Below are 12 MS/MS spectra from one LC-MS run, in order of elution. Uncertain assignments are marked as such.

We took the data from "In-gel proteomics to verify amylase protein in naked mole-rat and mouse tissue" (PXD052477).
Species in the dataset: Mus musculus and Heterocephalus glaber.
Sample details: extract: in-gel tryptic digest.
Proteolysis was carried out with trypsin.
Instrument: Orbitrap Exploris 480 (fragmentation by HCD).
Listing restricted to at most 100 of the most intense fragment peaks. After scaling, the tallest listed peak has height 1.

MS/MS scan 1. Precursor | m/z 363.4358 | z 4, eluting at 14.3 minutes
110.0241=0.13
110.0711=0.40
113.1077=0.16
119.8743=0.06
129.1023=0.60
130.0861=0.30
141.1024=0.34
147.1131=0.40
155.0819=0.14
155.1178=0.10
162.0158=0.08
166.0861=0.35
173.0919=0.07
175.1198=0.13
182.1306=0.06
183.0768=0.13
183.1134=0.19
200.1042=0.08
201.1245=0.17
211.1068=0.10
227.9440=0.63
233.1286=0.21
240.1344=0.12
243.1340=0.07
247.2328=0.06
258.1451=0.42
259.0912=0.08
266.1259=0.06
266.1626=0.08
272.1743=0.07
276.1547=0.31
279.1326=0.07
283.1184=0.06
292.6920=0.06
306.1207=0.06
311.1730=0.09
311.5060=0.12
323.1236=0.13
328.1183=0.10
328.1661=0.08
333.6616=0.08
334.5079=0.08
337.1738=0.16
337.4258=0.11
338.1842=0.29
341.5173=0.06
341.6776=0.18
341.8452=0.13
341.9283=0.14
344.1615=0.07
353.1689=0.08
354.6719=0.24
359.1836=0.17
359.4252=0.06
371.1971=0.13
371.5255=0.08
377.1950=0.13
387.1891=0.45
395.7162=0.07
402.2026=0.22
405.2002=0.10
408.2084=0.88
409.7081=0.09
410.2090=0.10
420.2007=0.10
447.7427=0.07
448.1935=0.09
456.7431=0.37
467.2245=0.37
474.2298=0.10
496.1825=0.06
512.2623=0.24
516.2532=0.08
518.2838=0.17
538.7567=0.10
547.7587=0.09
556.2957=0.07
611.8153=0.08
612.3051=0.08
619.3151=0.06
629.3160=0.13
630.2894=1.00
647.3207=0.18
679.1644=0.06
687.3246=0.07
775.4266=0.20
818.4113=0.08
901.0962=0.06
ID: N[Ammonia-loss]LEAQHKELEEK [tentative]; alternatively NLEAQ[Ammonia-loss]HKELEEK [speculative]
The doubt is over which residue is modified.
Marked peaks (top candidate):
m/z 110.0711: immonium H
m/z 129.1023: y1-H2O
m/z 130.0861: y1-NH3
m/z 147.1131: y1
m/z 183.1134: a2
m/z 200.1042: int AQ
m/z 211.1068: b2
m/z 243.1340: int LE
m/z 258.1451: y2-H2O
m/z 259.0912: int EE
m/z 266.1259: int QH
m/z 266.1626: int HK
m/z 276.1547: y2
m/z 323.1236: b3-NH3
m/z 359.1836: p-NH3^4
m/z 371.1971: y9^3
m/z 387.1891: y3-H2O
m/z 405.2002: y3
m/z 447.7427: y7-H2O^2
m/z 456.7431: y7^2
m/z 467.2245: b8^2
m/z 512.2623: y8-NH3^2
m/z 518.2838: y4
m/z 556.2957: y9^2
m/z 611.8153: y10-H2O^2
m/z 612.3051: y10-NH3^2
m/z 629.3160: y5-H2O
m/z 630.2894: y5-NH3
m/z 647.3207: y5
m/z 775.4266: y6

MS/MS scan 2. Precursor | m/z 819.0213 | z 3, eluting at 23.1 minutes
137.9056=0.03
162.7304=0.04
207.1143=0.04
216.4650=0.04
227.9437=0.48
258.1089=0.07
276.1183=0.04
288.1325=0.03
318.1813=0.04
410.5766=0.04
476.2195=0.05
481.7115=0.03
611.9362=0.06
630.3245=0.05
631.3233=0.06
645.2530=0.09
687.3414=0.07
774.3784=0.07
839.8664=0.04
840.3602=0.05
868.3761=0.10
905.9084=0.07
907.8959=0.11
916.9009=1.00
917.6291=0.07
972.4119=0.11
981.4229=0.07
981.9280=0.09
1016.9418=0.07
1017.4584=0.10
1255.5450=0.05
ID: TSSFAEPGGGGGGGGGGPGGSASGPGGTGGGK with a sodium ion in place of a proton (+21.982 Da); the site is not settled [tentative]
Marked peaks:
m/z 258.1089: b3-H2O
m/z 276.1183: b3
m/z 318.1813: y4
m/z 476.2195: b5-H2O
m/z 630.3245: y8
m/z 645.2530: b6
m/z 687.3414: y9
m/z 774.3784: y10
m/z 905.9084: y26^2
m/z 972.4119: y27-H2O^2
m/z 981.4229: y27^2
m/z 981.9280: y27^2 13C
m/z 1016.9418: y28^2

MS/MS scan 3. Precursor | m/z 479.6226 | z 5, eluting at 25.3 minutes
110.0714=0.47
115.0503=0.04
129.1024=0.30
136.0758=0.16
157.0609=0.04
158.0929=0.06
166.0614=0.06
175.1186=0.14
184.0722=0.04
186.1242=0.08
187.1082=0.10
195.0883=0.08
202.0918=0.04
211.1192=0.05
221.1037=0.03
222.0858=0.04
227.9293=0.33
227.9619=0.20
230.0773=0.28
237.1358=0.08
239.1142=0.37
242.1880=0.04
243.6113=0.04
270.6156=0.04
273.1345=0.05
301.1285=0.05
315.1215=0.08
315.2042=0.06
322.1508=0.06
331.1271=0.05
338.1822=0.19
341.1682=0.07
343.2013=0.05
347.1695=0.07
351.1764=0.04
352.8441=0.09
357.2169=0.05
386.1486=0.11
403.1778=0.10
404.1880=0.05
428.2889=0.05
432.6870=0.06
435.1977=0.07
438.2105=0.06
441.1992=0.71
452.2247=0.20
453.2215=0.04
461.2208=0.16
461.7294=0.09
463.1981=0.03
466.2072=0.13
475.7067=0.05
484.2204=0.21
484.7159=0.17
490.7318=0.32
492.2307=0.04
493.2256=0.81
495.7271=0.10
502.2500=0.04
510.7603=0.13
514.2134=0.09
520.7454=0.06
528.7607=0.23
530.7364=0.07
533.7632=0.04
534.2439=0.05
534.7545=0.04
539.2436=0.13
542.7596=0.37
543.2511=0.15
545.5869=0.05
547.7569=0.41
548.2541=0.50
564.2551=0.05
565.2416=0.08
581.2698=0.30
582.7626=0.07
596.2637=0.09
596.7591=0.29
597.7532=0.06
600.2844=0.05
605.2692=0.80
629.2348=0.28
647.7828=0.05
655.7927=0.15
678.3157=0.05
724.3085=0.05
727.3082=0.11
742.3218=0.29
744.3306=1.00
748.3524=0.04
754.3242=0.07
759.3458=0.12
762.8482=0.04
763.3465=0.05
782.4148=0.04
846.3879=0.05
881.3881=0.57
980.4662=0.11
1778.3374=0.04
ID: THM[Oxidation]QDLKDVTN[Deamidated]NVHYENYR [fair]; alternatively THM[Oxidation]QDLKDVTNN[Deamidated]VHYENYR [speculative]
The doubt is over which residue is modified.
Marked peaks (top candidate):
m/z 110.0714: immonium H
m/z 136.0758: immonium Y
m/z 158.0929: y1-NH3
m/z 175.1186: y1
m/z 211.1192: a2
m/z 221.1037: b2-H2O
m/z 230.0773: int N[Deamidated]N
m/z 237.1358: int VH
m/z 239.1142: b2
m/z 242.1880: int LK
m/z 273.1345: int HY-CO
m/z 301.1285: int HY
m/z 315.1215: b5^2
m/z 322.1508: b3-CH4SO
m/z 331.1271: int TN[Deamidated]N
m/z 338.1822: y2
m/z 351.1764: int NVH
m/z 357.2169: int DLK
m/z 386.1486: b3
m/z 432.6870: y6-NH3^2
m/z 435.1977: y3-NH3
m/z 441.1992: y6^2
m/z 452.2247: y3
m/z 466.2072: int N[Deamidated]NVH
m/z 484.2204: b8-H2O^2
m/z 484.7159: b8-NH3^2
m/z 490.7318: y7^2
m/z 493.2256: b8^2
m/z 514.2134: b4
m/z 534.2439: b9-NH3^2
m/z 539.2436: y8-NH3^2
m/z 542.7596: b9^2
m/z 547.7569: y8^2
m/z 548.2541: y8^2 13C
m/z 565.2416: b5-CH4SO
m/z 581.2698: y4
m/z 596.2637: y9-H2O^2
m/z 596.7591: y9-NH3^2
m/z 605.2692: y9^2
m/z 629.2348: b5
m/z 655.7927: y10^2
m/z 724.3085: b6-H2O
m/z 727.3082: y5-NH3
m/z 742.3218: b6
m/z 744.3306: y5
m/z 748.3524: b13-H2O^2
m/z 754.3242: y12-NH3^2
m/z 762.8482: y12^2
m/z 763.3465: y12^2 13C
m/z 881.3881: y6
m/z 980.4662: y7

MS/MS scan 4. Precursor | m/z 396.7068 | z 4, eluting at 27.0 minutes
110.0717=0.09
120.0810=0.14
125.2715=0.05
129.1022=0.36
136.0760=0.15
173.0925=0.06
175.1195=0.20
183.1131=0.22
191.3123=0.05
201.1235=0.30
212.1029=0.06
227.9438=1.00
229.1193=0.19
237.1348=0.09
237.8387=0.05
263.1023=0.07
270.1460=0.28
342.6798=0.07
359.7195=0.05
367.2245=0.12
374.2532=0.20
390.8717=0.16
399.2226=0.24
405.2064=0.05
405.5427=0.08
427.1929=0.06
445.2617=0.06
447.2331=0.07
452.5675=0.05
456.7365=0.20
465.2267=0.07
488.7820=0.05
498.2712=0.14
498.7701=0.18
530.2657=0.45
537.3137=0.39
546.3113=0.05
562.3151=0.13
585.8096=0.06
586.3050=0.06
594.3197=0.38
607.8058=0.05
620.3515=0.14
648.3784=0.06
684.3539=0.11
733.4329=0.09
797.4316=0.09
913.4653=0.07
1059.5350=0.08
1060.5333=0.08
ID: LDHRFDLM[Oxidation]YAKR selected as M+3 [firm]
Marked peaks:
m/z 110.0717: immonium H
m/z 120.0810: immonium F
m/z 136.0760: immonium Y
m/z 175.1195: y1
m/z 201.1235: a2
m/z 229.1193: b2
m/z 342.6798: y5^2
m/z 367.2245: y6-CH4SO^2
m/z 374.2532: y3
m/z 399.2226: y6^2
m/z 456.7365: y7^2
m/z 498.2712: y8-CH4SO^2
m/z 498.7701: y8-CH4SO^2 13C
m/z 530.2657: y8^2
m/z 537.3137: y4
m/z 620.3515: y5-CH4SO
m/z 684.3539: y5
m/z 797.4316: y6
m/z 1059.5350: y8
m/z 1060.5333: y8 13C

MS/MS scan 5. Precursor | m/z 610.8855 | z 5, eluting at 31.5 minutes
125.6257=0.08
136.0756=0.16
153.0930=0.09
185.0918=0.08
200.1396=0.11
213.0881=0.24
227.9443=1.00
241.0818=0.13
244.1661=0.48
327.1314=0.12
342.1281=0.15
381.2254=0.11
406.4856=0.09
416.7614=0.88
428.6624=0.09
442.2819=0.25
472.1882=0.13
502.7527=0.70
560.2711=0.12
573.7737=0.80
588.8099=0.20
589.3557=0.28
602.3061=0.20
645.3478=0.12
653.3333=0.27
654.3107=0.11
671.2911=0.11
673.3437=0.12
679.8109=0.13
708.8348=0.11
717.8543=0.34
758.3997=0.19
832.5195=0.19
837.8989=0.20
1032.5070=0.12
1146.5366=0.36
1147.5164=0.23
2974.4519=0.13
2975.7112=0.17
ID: RVSVC[Carbamidomethyl]AET[Dehydrated]FNPDEEEEDNDPRVVHPK [speculative]; alternatively RVSVC[Carbamidomethyl]AE[Dehydrated]TFNPDEEEEDNDPRVVHPK [speculative]
The doubt is over which residue is modified.
Marked peaks (top candidate):
m/z 185.0918: int ET[Dehydrated]-CO
m/z 213.0881: int ET[Dehydrated]
m/z 244.1661: y2
m/z 327.1314: int NPD
m/z 342.1281: int PDE
m/z 381.2254: y3
m/z 416.7614: y7^2
m/z 442.2819: b4
m/z 573.7737: b10^2
m/z 588.8099: y10^2
m/z 589.3557: int PRVVH
m/z 602.3061: b5
m/z 645.3478: a6
m/z 653.3333: y11^2
m/z 671.2911: b12-NH3^2
m/z 673.3437: b6
m/z 679.8109: b12^2
m/z 717.8543: y12^2
m/z 832.5195: y7
m/z 837.8989: y14-H2O^2
m/z 1032.5070: b9
m/z 1146.5366: b10

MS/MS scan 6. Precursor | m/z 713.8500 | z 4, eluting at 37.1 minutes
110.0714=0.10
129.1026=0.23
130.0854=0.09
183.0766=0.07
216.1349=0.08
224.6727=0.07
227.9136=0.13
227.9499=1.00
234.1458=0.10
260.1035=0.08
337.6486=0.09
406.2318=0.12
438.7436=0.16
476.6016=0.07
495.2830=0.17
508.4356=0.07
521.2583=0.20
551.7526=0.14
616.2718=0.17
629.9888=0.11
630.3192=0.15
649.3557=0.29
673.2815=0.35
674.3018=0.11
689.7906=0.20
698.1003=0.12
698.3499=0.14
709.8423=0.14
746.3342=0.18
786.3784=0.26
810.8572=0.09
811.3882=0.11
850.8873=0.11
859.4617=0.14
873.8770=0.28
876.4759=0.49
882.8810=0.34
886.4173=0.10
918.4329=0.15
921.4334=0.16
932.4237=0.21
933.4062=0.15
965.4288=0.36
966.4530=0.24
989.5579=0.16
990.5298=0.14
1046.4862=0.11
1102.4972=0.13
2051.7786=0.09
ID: none found

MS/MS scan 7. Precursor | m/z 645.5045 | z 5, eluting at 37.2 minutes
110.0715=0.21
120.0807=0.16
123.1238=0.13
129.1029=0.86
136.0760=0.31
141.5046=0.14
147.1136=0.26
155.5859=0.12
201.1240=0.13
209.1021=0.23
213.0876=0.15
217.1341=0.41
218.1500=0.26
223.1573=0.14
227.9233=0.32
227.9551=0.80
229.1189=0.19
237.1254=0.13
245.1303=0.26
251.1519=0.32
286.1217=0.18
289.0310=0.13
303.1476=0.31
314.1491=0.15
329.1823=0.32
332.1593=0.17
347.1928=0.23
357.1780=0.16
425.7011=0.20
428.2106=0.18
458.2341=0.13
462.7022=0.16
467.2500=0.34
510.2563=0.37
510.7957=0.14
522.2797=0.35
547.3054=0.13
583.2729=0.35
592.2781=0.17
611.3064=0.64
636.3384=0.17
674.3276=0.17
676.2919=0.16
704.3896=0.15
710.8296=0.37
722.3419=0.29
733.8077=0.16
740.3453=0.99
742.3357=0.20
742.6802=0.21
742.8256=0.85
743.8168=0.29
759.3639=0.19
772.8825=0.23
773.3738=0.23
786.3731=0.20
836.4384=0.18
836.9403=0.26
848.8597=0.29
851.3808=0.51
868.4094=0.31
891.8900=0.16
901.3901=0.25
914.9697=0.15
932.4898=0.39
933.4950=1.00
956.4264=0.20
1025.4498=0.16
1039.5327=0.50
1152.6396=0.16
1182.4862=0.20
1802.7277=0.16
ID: C[Carbamidomethyl]K[Methyl]LEEM[Oxidation]GFKDTDPDSKPFSLQETYEAK [good]
Marked peaks:
m/z 120.0807: immonium F
m/z 129.1029: y1-H2O
m/z 136.0760: immonium Y
m/z 147.1136: y1
m/z 201.1240: y2-NH3
m/z 218.1500: y2
m/z 286.1217: b2-NH3
m/z 303.1476: b2
m/z 314.1491: int PFS-H2O
m/z 329.1823: y3-H2O
m/z 332.1593: int PFS
m/z 347.1928: y3
m/z 425.7011: y7-H2O^2
m/z 510.2563: y4
m/z 611.3064: y5
m/z 674.3276: b5
m/z 676.2919: b11-H2O^2
m/z 722.3419: y6-H2O
m/z 733.8077: b12-H2O^2
m/z 740.3453: y6
m/z 742.8256: b12^2
m/z 848.8597: b14^2
m/z 851.3808: y7-NH3
m/z 868.4094: y7
m/z 956.4264: b16^2
m/z 1025.4498: b8

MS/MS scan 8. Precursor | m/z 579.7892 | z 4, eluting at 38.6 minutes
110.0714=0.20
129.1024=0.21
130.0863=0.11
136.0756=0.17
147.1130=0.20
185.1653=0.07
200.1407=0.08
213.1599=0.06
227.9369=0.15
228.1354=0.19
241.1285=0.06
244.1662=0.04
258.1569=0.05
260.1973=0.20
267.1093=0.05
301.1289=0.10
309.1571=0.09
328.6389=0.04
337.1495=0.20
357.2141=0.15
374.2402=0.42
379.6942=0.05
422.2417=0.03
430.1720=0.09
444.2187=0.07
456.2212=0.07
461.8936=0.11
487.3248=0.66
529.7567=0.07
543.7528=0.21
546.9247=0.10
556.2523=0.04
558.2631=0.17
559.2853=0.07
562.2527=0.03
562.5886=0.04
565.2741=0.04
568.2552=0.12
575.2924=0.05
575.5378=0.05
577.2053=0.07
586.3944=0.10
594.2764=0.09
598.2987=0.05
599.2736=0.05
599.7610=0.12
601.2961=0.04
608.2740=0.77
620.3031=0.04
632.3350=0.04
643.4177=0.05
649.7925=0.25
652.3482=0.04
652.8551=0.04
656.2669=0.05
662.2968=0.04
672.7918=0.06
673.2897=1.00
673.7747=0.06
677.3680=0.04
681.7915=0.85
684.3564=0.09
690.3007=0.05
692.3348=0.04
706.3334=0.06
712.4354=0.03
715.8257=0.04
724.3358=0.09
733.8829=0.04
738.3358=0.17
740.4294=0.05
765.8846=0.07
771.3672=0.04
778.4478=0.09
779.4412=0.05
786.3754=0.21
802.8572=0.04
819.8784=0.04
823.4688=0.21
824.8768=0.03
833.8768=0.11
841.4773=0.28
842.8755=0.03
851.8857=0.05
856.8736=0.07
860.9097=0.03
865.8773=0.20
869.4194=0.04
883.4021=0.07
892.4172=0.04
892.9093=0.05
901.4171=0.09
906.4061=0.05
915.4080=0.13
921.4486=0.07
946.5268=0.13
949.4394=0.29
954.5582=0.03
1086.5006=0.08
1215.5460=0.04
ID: TREGNDLYHEM[Oxidation]IES[Dehydrated]GVINLK [good]
Marked peaks:
m/z 110.0714: immonium H
m/z 129.1024: y1-H2O
m/z 130.0863: y1-NH3
m/z 136.0756: immonium Y
m/z 147.1130: y1
m/z 185.1653: int VI-CO
m/z 200.1407: int IN-CO
m/z 213.1599: int VI
m/z 228.1354: int IN
m/z 241.1285: b2-NH3
m/z 244.1662: y4^2
m/z 258.1569: b2
m/z 260.1973: y2
m/z 267.1093: int HE
m/z 301.1289: int YH
m/z 328.6389: b6-NH3^2
m/z 337.1495: b6^2
m/z 357.2141: y3-NH3
m/z 374.2402: y3
m/z 430.1720: int YHE
m/z 444.2187: b4
m/z 487.3248: y4
m/z 543.7528: b9^2
m/z 558.2631: b5
m/z 575.2924: p-H2O^4
m/z 575.5378: p-NH3^4
m/z 577.2053: int YHEM[Oxidation]
m/z 586.3944: y5
m/z 599.2736: b10-H2O^2
m/z 599.7610: b10-NH3^2
m/z 608.2740: b10^2
m/z 643.4177: y6
m/z 656.2669: b6-NH3
m/z 672.7918: b11-H2O^2
m/z 673.2897: b6
m/z 681.7915: b11^2
m/z 684.3564: y12^2
m/z 712.4354: y7
m/z 733.8829: y13-CH4SO^2
m/z 738.3358: b12^2
m/z 765.8846: y13^2
m/z 786.3754: b7
m/z 802.8572: b13^2
m/z 823.4688: y8-H2O
m/z 841.4773: y8
m/z 856.8736: b15-H2O^2
m/z 865.8773: b15^2
m/z 906.4061: b16-H2O^2
m/z 915.4080: b16^2
m/z 921.4486: a8
m/z 949.4394: b8
m/z 954.5582: y9
m/z 1086.5006: b9
m/z 1215.5460: b10

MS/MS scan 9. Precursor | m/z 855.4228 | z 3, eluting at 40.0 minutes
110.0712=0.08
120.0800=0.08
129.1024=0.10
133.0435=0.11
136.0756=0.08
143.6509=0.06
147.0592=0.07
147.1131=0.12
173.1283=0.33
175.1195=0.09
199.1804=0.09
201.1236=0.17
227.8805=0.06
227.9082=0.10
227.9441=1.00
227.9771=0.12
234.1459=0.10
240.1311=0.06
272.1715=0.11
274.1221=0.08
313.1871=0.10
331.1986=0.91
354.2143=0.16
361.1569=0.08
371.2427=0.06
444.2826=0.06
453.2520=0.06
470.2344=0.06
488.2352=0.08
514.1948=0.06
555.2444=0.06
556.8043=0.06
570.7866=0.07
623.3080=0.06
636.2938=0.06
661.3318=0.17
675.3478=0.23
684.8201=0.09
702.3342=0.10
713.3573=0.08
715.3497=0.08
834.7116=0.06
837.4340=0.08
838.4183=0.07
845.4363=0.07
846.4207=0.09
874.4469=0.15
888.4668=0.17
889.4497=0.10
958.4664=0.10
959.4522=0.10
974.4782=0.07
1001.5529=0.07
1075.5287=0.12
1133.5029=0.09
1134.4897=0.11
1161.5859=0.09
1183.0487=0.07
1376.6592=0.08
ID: TVC[Carbamidomethyl]IEKNETLGGTC[Carbamidomethyl]LNVGC[Propionamide]IPSK [fair]
Marked peaks:
m/z 129.1024: y1-H2O
m/z 133.0435: immonium C(cam)
m/z 147.1131: y1
m/z 173.1283: a2
m/z 201.1236: b2
m/z 234.1459: y2
m/z 313.1871: y3-H2O
m/z 331.1986: y3
m/z 361.1569: b3
m/z 444.2826: y4
m/z 623.3080: b11^2
m/z 675.3478: y6
m/z 702.3342: b13^2
m/z 713.3573: b6-H2O
m/z 888.4668: y8
m/z 974.4782: b8
m/z 1001.5529: y9
m/z 1075.5287: b9
m/z 1161.5859: y10
m/z 1376.6592: y13

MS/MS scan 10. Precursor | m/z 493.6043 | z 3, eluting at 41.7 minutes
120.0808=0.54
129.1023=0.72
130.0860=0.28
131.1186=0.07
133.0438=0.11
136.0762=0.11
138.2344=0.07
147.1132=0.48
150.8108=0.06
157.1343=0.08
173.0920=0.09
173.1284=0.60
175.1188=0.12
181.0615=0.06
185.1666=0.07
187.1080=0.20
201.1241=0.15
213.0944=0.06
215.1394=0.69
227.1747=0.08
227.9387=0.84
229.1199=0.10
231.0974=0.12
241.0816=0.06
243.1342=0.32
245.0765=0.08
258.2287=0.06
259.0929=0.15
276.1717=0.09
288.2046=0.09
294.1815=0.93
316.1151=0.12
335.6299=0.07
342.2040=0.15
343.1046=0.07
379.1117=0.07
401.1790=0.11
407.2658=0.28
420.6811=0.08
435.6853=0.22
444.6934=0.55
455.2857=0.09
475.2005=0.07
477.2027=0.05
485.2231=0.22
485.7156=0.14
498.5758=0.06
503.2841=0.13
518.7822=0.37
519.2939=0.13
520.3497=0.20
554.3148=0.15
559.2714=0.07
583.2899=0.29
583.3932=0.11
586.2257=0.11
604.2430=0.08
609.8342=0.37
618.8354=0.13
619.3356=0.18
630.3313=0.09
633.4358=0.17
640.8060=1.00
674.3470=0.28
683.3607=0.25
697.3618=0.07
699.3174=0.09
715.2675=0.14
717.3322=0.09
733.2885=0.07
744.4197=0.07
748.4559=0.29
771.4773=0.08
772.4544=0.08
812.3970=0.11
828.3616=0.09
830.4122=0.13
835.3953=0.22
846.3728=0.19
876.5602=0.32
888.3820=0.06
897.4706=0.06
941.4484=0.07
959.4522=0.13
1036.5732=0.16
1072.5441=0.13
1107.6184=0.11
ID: LQ[Deamidated]EAC[Carbamidomethyl]KDILLFK [firm]
Marked peaks:
m/z 120.0808: immonium F
m/z 129.1023: y1-H2O
m/z 130.0860: y1-NH3
m/z 133.0438: immonium C(cam)
m/z 147.1132: y1
m/z 215.1394: a2
m/z 243.1342: b2
m/z 276.1717: y2-H2O
m/z 294.1815: y2
m/z 342.2040: int DIL
m/z 407.2658: y3
m/z 455.2857: int DILL
m/z 475.2005: int AC[Carbamidomethyl]KD
m/z 520.3497: y4
m/z 554.3148: y9^2
m/z 586.2257: b5-NH3
m/z 609.8342: y10-H2O^2
m/z 618.8354: y10^2
m/z 619.3356: y10^2 13C
m/z 633.4358: y5
m/z 674.3470: y11-H2O^2
m/z 683.3607: y11^2
m/z 748.4559: y6
m/z 828.3616: b7-H2O
m/z 846.3728: b7
m/z 876.5602: y7
m/z 941.4484: b8-H2O
m/z 959.4522: b8
m/z 1036.5732: y8
m/z 1072.5441: b9
m/z 1107.6184: y9

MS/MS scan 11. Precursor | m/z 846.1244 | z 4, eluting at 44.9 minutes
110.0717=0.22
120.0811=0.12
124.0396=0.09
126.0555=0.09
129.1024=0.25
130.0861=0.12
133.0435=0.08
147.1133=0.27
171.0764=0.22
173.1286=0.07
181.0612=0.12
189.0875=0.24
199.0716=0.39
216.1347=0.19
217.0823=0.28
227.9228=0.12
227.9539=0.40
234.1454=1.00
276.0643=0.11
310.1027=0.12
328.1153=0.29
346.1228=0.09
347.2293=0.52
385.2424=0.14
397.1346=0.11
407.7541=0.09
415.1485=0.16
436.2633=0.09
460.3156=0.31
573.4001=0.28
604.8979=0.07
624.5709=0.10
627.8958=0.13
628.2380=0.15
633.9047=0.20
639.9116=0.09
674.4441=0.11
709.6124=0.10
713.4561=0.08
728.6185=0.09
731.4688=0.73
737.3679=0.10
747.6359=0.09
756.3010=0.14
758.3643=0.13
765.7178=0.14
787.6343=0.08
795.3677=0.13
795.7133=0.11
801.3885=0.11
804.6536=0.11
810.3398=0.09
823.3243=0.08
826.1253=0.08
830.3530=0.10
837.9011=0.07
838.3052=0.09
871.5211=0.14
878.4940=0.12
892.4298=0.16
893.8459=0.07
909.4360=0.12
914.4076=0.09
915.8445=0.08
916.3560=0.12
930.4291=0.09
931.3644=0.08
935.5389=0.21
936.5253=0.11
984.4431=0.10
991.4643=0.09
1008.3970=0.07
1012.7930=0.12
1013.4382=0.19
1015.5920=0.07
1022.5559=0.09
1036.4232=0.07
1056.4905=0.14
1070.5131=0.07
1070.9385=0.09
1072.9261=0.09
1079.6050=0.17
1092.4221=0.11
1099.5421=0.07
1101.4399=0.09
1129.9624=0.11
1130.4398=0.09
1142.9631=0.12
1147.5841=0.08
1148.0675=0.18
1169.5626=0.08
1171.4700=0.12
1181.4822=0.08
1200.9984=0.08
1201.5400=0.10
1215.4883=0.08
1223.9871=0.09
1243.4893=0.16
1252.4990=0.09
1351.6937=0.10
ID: ESESC[Carbamidomethyl]DC[Carbamidomethyl]LQGFQLTHSLGGGTGSGM[Oxidation]GTLLISK, carrying a calcium ion in place of two protons (+37.947 Da) at an undetermined site [good]
Marked peaks:
m/z 110.0717: immonium H
m/z 120.0811: immonium F
m/z 129.1024: y1-H2O
m/z 130.0861: y1-NH3
m/z 133.0435: immonium C(cam)
m/z 147.1133: y1
m/z 189.0875: a2
m/z 199.0716: b2-H2O
m/z 216.1347: y2-H2O
m/z 217.0823: b2
m/z 234.1454: y2
m/z 328.1153: b3-H2O
m/z 346.1228: b3
m/z 347.2293: y3
m/z 415.1485: b4-H2O
m/z 460.3156: y4
m/z 573.4001: y5
m/z 674.4441: y6
m/z 713.4561: y7-H2O
m/z 731.4688: y7
m/z 878.4940: y8
m/z 915.8445: b15^2
m/z 930.4291: y27^3
m/z 935.5389: y9
m/z 1012.7930: y29^3
m/z 1022.5559: y10
m/z 1072.9261: b19^2
m/z 1092.4221: b20-H2O^2
m/z 1101.4399: b20^2
m/z 1142.9631: b21-H2O^2
m/z 1171.4700: b22-H2O^2
m/z 1215.4883: b23-NH3^2
m/z 1223.9871: b23^2
m/z 1243.4893: b24-H2O^2
m/z 1252.4990: b24^2
m/z 1351.6937: y15

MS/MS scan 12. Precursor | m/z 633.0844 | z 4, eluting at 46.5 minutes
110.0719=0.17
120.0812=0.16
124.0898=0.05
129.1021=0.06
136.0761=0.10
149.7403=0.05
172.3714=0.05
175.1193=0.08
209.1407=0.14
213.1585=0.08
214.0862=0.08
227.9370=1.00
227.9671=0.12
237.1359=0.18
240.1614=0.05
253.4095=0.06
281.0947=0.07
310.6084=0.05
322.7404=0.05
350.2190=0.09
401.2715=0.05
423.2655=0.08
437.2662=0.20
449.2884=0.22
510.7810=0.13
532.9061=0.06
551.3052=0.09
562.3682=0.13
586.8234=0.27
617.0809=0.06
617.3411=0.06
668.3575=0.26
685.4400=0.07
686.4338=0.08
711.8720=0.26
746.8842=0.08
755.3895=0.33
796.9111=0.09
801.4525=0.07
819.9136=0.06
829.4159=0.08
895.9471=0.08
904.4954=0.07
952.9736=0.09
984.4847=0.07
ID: HVLVILT[Dehydrated]DM[Oxidation]SSYAEALREVSAAR [tentative]; alternatively HVLVILTD[Dehydrated]M[Oxidation]SSYAEALREVSAAR [speculative]
The doubt is over which residue is modified.
Marked peaks (top candidate):
m/z 110.0719: immonium H
m/z 136.0761: immonium Y
m/z 175.1193: y1
m/z 209.1407: a2
m/z 213.1585: int VL
m/z 237.1359: b2
m/z 350.2190: b3
m/z 437.2662: b8^2
m/z 449.2884: b4
m/z 510.7810: b9^2
m/z 551.3052: y10^2
m/z 562.3682: b5
m/z 586.8234: y11^2
m/z 617.0809: p-CH4SO^4
m/z 668.3575: y12^2
m/z 711.8720: y13^2
m/z 746.8842: y14-NH3^2
m/z 755.3895: y14^2
m/z 984.4847: y18^2